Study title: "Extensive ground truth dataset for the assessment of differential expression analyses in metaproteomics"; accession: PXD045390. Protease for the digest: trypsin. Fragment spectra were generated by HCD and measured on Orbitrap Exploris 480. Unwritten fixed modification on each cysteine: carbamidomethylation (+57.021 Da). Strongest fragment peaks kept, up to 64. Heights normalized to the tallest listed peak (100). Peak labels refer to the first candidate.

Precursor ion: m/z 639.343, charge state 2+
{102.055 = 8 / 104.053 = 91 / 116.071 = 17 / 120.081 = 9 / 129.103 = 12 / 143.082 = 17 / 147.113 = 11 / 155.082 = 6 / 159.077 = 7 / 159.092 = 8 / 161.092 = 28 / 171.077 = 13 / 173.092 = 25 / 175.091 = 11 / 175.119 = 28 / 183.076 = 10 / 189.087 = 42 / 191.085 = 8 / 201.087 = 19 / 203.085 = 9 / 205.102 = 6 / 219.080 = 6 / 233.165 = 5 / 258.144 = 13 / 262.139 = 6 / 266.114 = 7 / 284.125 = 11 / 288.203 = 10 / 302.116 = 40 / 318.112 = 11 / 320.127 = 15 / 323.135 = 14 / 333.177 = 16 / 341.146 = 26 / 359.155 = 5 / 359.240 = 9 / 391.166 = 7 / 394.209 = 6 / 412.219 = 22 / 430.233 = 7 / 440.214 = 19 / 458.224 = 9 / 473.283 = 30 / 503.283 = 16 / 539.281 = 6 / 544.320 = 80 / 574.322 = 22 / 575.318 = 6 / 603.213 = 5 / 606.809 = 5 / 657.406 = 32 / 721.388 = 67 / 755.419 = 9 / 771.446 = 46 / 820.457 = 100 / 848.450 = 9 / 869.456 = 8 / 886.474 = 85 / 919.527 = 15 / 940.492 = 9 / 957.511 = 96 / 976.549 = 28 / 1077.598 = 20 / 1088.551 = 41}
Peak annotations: 102.055 (a1) | 120.081 (imm F) | 129.103 (y1-H2O) | 147.113 (y1) | 173.092 (a2) | 183.076 (b2-H2O) | 201.087 (b2) | 258.144 (internal TGV) | 262.139 (y2) | 284.125 (b3-H2O) | 333.177 (y3) | 341.146 (b4-H2O) | 359.155 (b4) | 430.233 (a5) | 440.214 (b5-H2O) | 458.224 (b5) | 503.283 (y5) | 539.281 (b6-H2O) | 574.322 (y6) | 721.388 (y7) | 820.457 (y8) | 919.527 (y9) | 976.549 (y10) | 1077.598 (y11)
Top hit: EATGVVFAGIADK
Estimated confidence: confident
Matched intensity: 35%
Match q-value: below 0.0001
Precursor neutral mass: 1276.671 Da
Stretches of unproven order: E1-A2, G9-I10
Probably mixed in: STMADNLANALR, 2+, precursor 638.82. Ions: 175.119 (y1) | 189.087 (b2) | 288.203 (y2) | 320.127 (b3) | 359.240 (y3) | 391.166 (b4) | 473.283 (y4) | 544.320 (y5) | 657.406 (y6) | 771.446 (y7) | 886.474 (y8) | 957.511 (y9) | 1088.551 (y10)